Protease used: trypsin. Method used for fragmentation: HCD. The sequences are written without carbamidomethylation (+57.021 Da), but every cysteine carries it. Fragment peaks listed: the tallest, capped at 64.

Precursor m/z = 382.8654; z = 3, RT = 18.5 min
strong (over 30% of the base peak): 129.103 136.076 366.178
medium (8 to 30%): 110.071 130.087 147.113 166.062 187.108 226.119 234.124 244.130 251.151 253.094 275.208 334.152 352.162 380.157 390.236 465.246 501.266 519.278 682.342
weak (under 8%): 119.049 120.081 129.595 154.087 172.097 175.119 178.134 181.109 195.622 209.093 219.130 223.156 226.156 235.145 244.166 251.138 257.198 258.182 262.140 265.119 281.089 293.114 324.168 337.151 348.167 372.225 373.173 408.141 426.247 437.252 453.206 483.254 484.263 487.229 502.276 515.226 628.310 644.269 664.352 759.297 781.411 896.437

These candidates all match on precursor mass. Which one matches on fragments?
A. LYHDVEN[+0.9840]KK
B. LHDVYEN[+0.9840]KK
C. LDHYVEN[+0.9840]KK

The answer is B, LHDVYEN[+0.9840]KK.

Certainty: 0.99
Assigned peaks:
- y1, 147.11
- y2, 275.21
- y3, 390.24
- y3^2, 195.62
- y4, 519.28
- y5, 682.34
- y6, 781.41
- y7, 896.44
- b2, 251.15
- b3, 366.18
- b4, 465.25
- b5, 628.31
- y1-18, 129.10
- y1-17, 130.09
- y2-18, 257.20
- y2-17, 258.18
- y2-17^2, 129.60
- y3-18, 372.23
- y3-17^2, 187.11
- y4-18, 501.27
- y4-18^2, 251.14
- b3-18, 348.17
- a2, 223.16
- a4, 437.25
- int(N[+0.9840]K), 244.13
- int(HD), 253.09
- int(YE-28), 265.12
- int(YE), 293.11
- int(HDV), 352.16
- int(EN[+0.9840]K), 373.17
- int(YEN[+0.9840]), 408.14
- int(HDVY), 515.23
- imm. H, 110.07
- imm. Y, 136.08